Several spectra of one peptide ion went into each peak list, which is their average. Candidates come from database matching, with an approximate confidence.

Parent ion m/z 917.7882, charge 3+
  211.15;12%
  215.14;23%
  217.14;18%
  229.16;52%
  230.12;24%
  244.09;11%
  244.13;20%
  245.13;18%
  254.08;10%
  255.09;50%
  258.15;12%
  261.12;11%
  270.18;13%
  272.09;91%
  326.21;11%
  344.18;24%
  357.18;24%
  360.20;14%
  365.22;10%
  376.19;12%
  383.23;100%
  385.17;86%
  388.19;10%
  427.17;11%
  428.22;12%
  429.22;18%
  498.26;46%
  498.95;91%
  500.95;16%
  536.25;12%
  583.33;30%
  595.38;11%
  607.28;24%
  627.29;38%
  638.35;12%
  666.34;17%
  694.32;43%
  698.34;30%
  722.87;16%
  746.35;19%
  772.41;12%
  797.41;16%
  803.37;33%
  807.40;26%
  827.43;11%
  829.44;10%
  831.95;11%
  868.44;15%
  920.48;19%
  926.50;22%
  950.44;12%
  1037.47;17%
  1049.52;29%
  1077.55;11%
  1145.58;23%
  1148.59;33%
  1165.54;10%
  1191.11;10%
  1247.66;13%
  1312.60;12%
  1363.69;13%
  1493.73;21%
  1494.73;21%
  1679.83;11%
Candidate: DQII(me)EAVAAM(ox)SVMDVVELISAMEEK (95%)
Modifications: methylation on I4 and oxidation on M10
Backbone bonds with an ion: 12 of 24
Source protein: Large ribosomal subunit protein bL12 (rplL, P0A7K2)
Protein positions: 6-30
Protein's organism: Escherichia coli
Residues the ladder does not order: D1-Q2, I4-M10, S11-V12, M13-D14, M22-K25
Fragment matches:
  211.15;12% = unknown
  215.14;23% = unknown
  217.14;18% = unknown
  229.16;52% = unknown
  230.12;24% = unknown
  244.09;11% = b2
  244.13;20% = unknown
  245.13;18% = unknown
  254.08;10% = unknown
  255.09;50% = unknown
  258.15;12% = y2-18
  261.12;11% = unknown
  270.18;13% = unknown
  272.09;91% = unknown
  326.21;11% = unknown
  344.18;24% = unknown
  357.18;24% = b3
  360.20;14% = unknown
  365.22;10% = unknown
  376.19;12% = unknown
  383.23;100% = unknown
  385.17;86% = unknown
  388.19;10% = unknown
  427.17;11% = unknown
  428.22;12% = unknown
  429.22;18% = unknown
  498.26;46% = unknown
  498.95;91% = unknown
  500.95;16% = unknown
  536.25;12% = y4
  583.33;30% = unknown
  595.38;11% = unknown
  607.28;24% = y5
  627.29;38% = unknown
  638.35;12% = unknown
  666.34;17% = unknown
  694.32;43% = y6
  698.34;30% = unknown
  722.87;16% = unknown
  746.35;19% = unknown
  772.41;12% = unknown
  797.41;16% = unknown
  803.37;33% = unknown
  807.40;26% = y7
  827.43;11% = unknown
  829.44;10% = unknown
  831.95;11% = unknown
  868.44;15% = unknown
  920.48;19% = y8
  926.50;22% = unknown
  950.44;12% = unknown
  1037.47;17% = unknown
  1049.52;29% = y9
  1077.55;11% = unknown
  1145.58;23% = unknown
  1148.59;33% = y10
  1165.54;10% = unknown
  1191.11;10% = unknown
  1247.66;13% = y11
  1312.60;12% = unknown
  1363.69;13% = unknown
  1493.73;21% = y13
  1494.73;21% = y13 13C
  1679.83;11% = y15

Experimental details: The sample was prepared from Escherichia coli. Spectra were acquired by HCD fragmentation.